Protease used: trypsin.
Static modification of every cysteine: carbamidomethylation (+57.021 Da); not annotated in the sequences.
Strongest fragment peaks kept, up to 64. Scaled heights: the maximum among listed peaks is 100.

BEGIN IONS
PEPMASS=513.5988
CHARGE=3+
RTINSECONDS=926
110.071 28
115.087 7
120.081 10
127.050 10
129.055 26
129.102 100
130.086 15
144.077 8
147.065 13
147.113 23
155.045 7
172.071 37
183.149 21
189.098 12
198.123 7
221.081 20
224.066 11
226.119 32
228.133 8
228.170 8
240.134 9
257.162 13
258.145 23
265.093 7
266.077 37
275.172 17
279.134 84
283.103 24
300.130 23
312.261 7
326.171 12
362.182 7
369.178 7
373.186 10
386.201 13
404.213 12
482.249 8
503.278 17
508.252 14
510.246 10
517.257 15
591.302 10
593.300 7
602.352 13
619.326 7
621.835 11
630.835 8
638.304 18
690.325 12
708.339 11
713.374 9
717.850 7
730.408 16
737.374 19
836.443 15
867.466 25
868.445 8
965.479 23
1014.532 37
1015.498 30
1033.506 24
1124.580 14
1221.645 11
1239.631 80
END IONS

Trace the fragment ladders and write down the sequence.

Charge 3+ and m/z 513.5988 put the neutral mass of the precursor at 1537.775 Da.

With water plus a proton (19.018) as the starting point, the y ladder from the C-terminus reads:
y1 147.113: +128.095 = K
y2 275.172: +128.059 = Q
y3 404.213: +129.041 = E
y4 503.278: +99.065 = V
y5 602.352: +99.074 = V
y6 730.408: +128.056 = Q
y7 867.466: +137.058 = H
y8 1014.532: +147.066 = F
y10 1239.631: +225.099 = tentatively P + Q, order unknown
Final y -> MH+: 299.15 = tentatively L/I + W, order unknown

Beginning at a proton (1.007), read the b ions from the N-terminus:
b2 172.071: +171.064 = tentatively G + N, order unknown
b3 300.130: +128.059 = Q

That gives [gap 171.064]Q[gap 225.099]FHQVVEQK; these steps do not settle the rest.

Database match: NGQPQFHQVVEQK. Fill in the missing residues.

- NG: calculated 171.064, observed 171.064
- PQ: calculated 225.111, observed 225.099
Whole peptide: calculated 1537.764 Da, measured 1537.775.

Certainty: 90%
Fragment annotation:
110.071 → imm(H)
120.081 → imm(F)
129.102 → y1-18
130.086 → y1-17
144.077 → a2
147.113 → y1
155.045 → b2-17
172.071 → b2
257.162 → y2-18
258.145 → y2-17
275.172 → y2
283.103 → b3-17
300.130 → b3
373.186 → int PQF
386.201 → y3-18
404.213 → y3
503.278 → y4
510.246 → b9-17^2+
602.352 → y5
638.304 → int PQFHQ
713.374 → y6-17
730.408 → y6
737.374 → int PQFHQV
867.466 → y7
1014.532 → y8
1124.580 → y9-18
1221.645 → y10-18
1239.631 → y10